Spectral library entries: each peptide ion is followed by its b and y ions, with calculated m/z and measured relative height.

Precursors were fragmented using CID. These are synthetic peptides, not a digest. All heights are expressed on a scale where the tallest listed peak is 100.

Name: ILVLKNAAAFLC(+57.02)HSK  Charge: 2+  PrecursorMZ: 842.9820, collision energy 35
"326.2438","20" [b(3)]
"371.2037","10" [y(3)]
"376.7551","1" [b(7)^2]
"412.2737","4" [b(8)^2]
"439.3279","10" [b(4)]
"467.2342","5" [y(8)^2]
"502.7527","2" [y(9)^2]
"521.3264","1" [b(10)^2]
"531.2344","20" [y(4)]
"559.7742","2" [y(10)^2]
"567.4229","7" [b(5)]
"623.8217","12" [y(11)^2]
"644.3185","20" [y(5)]
"680.3637","26" [y(12)^2]
"681.4658","14" [b(6)]
"726.4132","9" [b(13)^2]
"729.8979","24" [y(13)^2]
"752.5029","18" [b(7)]
"769.9292","22" [b(14)^2]
"786.4399","12" [y(14)^2]
"791.3868","34" [y(6)]
"823.5400","14" [b(8)]
"862.4240","28" [y(7)]
"894.5771","11" [b(9)]
"933.4611","36" [y(8)]
"1004.4982","29" [y(9)]
"1041.6455","12" [b(10)]
"1118.5411","100" [y(10)]
"1154.7296","13" [b(11)]
"1246.6361","30" [y(11)]
"1314.7603","9" [b(12)]
"1359.7202","15" [y(12)]
"1451.8191","5" [b(13)]
"1458.7886","4" [y(13)]
"1538.8512","2" [b(14)]
"1571.8727","1" [y(14)]

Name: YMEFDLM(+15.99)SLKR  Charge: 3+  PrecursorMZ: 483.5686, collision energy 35
"152.1106","1" [y(2)^2]
"175.1190","1" [y(1)]
"208.6526","1" [y(3)^2]
"252.1686","1" [y(4)^2]
"295.1111","7" [b(2)]
"303.2139","1" [y(2)]
"325.6863","1" [y(5)^2]
"382.2284","4" [y(6)^2]
"424.1537","2" [b(3)]
"439.7419","2" [y(7)^2]
"503.3300","1" [y(4)]
"513.2761","14" [y(8)^2]
"577.7974","100" [y(9)^2]
"643.3176","16" [y(10)^2]
"650.3654","1" [y(5)]
"686.2490","1" [b(5)]
"763.4495","1" [y(6)]
"799.3331","1" [b(6)]
"878.4764","1" [y(7)]
"946.3685","1" [b(7)]
"1146.4846","1" [b(9)]

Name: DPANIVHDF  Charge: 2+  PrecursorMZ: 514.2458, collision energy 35
"166.0863","16" [y(1)]
"213.0870","26" [b(2)]
"259.1239","1" [y(4)^2]
"281.1132","21" [y(2)]
"284.1241","47" [b(3)]
"374.1928","10" [b(7)^2]
"398.1670","68" [b(4)]
"408.2060","19" [y(7)^2]
"418.1721","100" [y(3)]
"431.7063","63" [b(8)^2]
"456.7323","71" [y(8)^2]
"511.2511","1" [b(5)]
"517.2405","6" [y(4)]
"610.3195","47" [b(6)]
"630.3246","78" [y(5)]
"744.3675","95" [y(6)]
"747.3784","31" [b(7)]
"815.4046","46" [y(7)]
"862.4053","24" [b(8)]
"912.4574","1" [y(8)]

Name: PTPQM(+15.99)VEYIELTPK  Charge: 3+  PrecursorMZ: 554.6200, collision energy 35
"173.1103","4" [y(3)^2]
"199.1077","14" [b(2)]
"244.1656","10" [y(2)]
"294.1736","6" [y(5)^2]
"296.1605","28" [b(3)]
"345.2133","6" [y(3)]
"424.2191","45" [b(4)]
"432.2473","14" [y(7)^2]
"458.2973","100" [y(4)]
"546.3028","95" [y(9)^2]
"571.2545","57" [b(5)]
"587.3399","52" [y(5)]
"670.3229","8" [b(6)]
"782.9000","8" [y(13)^2]
"799.3655","6" [b(7)]
"863.4873","9" [y(7)]
"962.4288","41" [b(8)]
"1091.5983","3" [y(9)]
"1204.5554","1" [b(10)]
"1317.6395","1" [b(11)]

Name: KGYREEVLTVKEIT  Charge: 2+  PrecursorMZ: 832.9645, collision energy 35
"349.1870","1" [b(3)]
"362.1922","1" [y(3)]
"402.2473","1" [y(7)^2]
"431.7245","1" [b(7)^2]
"488.2665","1" [b(8)^2]
"490.2871","5" [y(4)]
"505.2881","1" [b(4)]
"516.3028","1" [y(9)^2]
"538.7904","3" [b(9)^2]
"580.8241","1" [y(10)^2]
"588.3246","10" [b(10)^2]
"589.3555","2" [y(5)]
"634.3307","2" [b(5)]
"652.3721","9" [b(11)^2]
"690.4033","2" [y(6)]
"716.8934","48" [b(12)^2]
"740.4063","1" [y(12)^2]
"763.3734","4" [b(6)]
"768.9171","4" [y(13)^2]
"773.4354","100" [b(13)^2]
"803.4873","2" [y(7)]
"862.4418","5" [b(7)]
"902.5557","1" [y(8)]
"975.5258","10" [b(8)]
"1031.5983","1" [y(9)]
"1076.5735","4" [b(9)]
"1160.6409","1" [y(10)]
"1175.6418","18" [b(10)]
"1303.7368","3" [b(11)]
"1316.7421","1" [y(11)]
"1432.7794","1" [b(12)]
"1479.8053","1" [y(12)]
"1536.8268","1" [y(13)]

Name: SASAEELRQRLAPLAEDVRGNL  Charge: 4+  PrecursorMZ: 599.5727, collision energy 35
"230.1373","1" [y(4)^2]
"246.1084","1" [b(3)]
"246.1448","1" [y(2)]
"279.6715","1" [y(5)^2]
"303.1663","2" [y(3)]
"317.1456","1" [b(4)]
"337.1850","3" [y(6)^2]
"376.8634","1" [b(10)^3]
"401.7063","6" [y(7)^2]
"437.2249","5" [y(8)^2]
"438.2371","3" [b(12)^3]
"459.2674","11" [y(4)]
"470.5880","6" [b(13)^3]
"475.2720","1" [y(13)^3]
"493.7669","1" [y(9)^2]
"508.2827","4" [b(14)^3]
"517.9583","1" [y(14)^3]
"542.2933","4" [y(10)^2]
"558.3358","11" [y(5)]
"564.7914","1" [b(10)^2]
"569.9919","2" [y(15)^3]
"574.9760","7" [b(16)^3]
"575.2308","10" [b(6)]
"577.8118","3" [y(11)^2]
"607.6866","4" [y(16)^3]
"621.3335","1" [b(11)^2]
"634.3539","1" [y(12)^2]
"656.8521","21" [b(12)^2]
"673.3628","23" [y(6)]
"688.3148","1" [b(7)]
"693.7150","1" [y(18)^3]
"698.3748","11" [b(19)^3]
"705.3784","2" [b(13)^2]
"712.4044","3" [y(13)^2]
"717.3820","6" [b(20)^3]
"717.3940","6" [y(19)^3]
"746.4047","12" [y(20)^3]
"755.3962","100" [b(21)^3]
"761.9205","49" [b(14)^2]
"776.4337","1" [y(14)^2]
"797.4390","58" [b(15)^2]
"802.4053","9" [y(7)]
"854.4843","1" [y(15)^2]
"861.9603","10" [b(16)^2]
"873.4424","2" [y(8)]
"919.4738","14" [b(17)^2]
"972.4745","1" [b(9)]
"986.5266","1" [y(9)]
"1075.5692","1" [b(20)^2]
"1075.5874","1" [y(19)^2]

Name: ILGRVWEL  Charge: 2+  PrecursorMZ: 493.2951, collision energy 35
"227.1754","24" [b(2)]
"261.1445","5" [y(2)]
"270.1868","1" [b(5)^2]
"284.1969","1" [b(3)]
"363.2265","3" [b(6)^2]
"380.2110","10" [y(6)^2]
"427.7478","55" [b(7)^2]
"436.7531","17" [y(7)^2]
"440.2980","5" [b(4)]
"447.2238","8" [y(3)]
"539.3664","13" [b(5)]
"546.2922","3" [y(4)]
"702.3933","1" [y(5)]
"725.4457","29" [b(6)]
"759.4148","100" [y(6)]
"854.4883","26" [b(7)]
"872.4988","13" [y(7)]

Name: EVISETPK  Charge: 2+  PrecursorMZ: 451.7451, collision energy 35
"147.1128","1" [y(1)]
"229.1183","8" [b(2)]
"244.1656","11" [y(2)]
"281.1476","1" [y(5)^2]
"337.6896","41" [y(6)^2]
"342.2024","3" [b(3)]
"345.2133","66" [y(3)]
"387.2238","1" [y(7)^2]
"429.2344","1" [b(4)]
"474.2558","17" [y(4)]
"558.2770","1" [b(5)]
"561.2878","100" [y(5)]
"659.3246","1" [b(6)]
"674.3719","25" [y(6)]
"756.3774","1" [b(7)]
"773.4404","1" [y(7)]

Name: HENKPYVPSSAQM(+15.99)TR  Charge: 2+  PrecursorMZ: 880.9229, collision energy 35
"267.1088","6" [b(2)]
"276.1666","1" [y(2)]
"381.1517","4" [b(3)]
"423.2020","1" [y(3)]
"483.2456","1" [b(8)^2]
"509.2467","24" [b(4)]
"526.7616","1" [b(9)^2]
"551.2606","1" [y(4)]
"570.2776","1" [b(10)^2]
"578.2768","1" [y(10)^2]
"605.7962","1" [b(11)^2]
"606.2994","1" [b(5)]
"622.2977","2" [y(5)]
"690.8506","4" [y(12)^2]
"709.3298","2" [y(6)]
"743.3432","1" [b(13)^2]
"747.8721","17" [y(13)^2]
"769.3628","7" [b(6)]
"793.8670","1" [b(14)^2]
"796.3618","3" [y(7)]
"812.3934","8" [y(14)^2]
"868.4312","42" [b(7)]
"893.4146","55" [y(8)]
"965.4839","1" [b(8)]
"992.4830","7" [y(9)]
"1052.5160","1" [b(9)]
"1139.5480","1" [b(10)]
"1155.5463","6" [y(10)]
"1210.5851","1" [b(11)]
"1252.5990","100" [y(11)]
"1338.6437","1" [b(12)]
"1380.6940","12" [y(12)]
"1485.6791","1" [b(13)]
"1494.7369","8" [y(13)]
"1586.7268","1" [b(14)]
"1623.7795","1" [y(14)]